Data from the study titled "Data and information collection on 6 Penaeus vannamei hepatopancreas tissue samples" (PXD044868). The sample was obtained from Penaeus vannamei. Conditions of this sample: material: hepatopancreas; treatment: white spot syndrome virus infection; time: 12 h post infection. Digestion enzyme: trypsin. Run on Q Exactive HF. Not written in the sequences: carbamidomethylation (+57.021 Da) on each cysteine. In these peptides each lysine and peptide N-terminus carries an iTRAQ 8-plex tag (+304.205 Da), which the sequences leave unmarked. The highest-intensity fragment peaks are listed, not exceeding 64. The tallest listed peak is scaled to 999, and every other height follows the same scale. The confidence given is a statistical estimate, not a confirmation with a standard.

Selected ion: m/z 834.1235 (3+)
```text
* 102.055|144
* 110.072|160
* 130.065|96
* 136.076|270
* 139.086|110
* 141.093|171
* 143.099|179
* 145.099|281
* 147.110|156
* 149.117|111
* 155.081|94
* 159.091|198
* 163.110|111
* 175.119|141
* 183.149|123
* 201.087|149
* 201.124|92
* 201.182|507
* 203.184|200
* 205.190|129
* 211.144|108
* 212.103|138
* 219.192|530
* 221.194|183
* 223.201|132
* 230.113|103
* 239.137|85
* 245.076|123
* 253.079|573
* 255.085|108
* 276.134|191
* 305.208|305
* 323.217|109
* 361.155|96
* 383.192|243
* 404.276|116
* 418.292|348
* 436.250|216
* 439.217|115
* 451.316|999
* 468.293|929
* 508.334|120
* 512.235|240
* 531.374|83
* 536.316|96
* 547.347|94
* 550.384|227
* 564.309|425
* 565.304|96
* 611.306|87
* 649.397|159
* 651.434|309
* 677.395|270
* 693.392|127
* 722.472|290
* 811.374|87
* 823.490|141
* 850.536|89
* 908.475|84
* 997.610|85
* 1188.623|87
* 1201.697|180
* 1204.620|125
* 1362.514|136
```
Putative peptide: MQLP(ox)GIDEVAEFQATVK (70%); M(ox)QLPGIDEVAEFQATVK (30%)
Too few site-determining ions to place the modification firmly.
Observed mass: 2499.349 Da
What each peak is (first sequence):
immonium E: 102.055
b1: 436.250
y1: 451.316
a2: 536.316
y2: 550.384
b2: 564.309
a3: 649.397
y3: 651.434
b3: 677.395
y4: 722.472
y5: 850.536
y6: 997.610
b8: 1204.620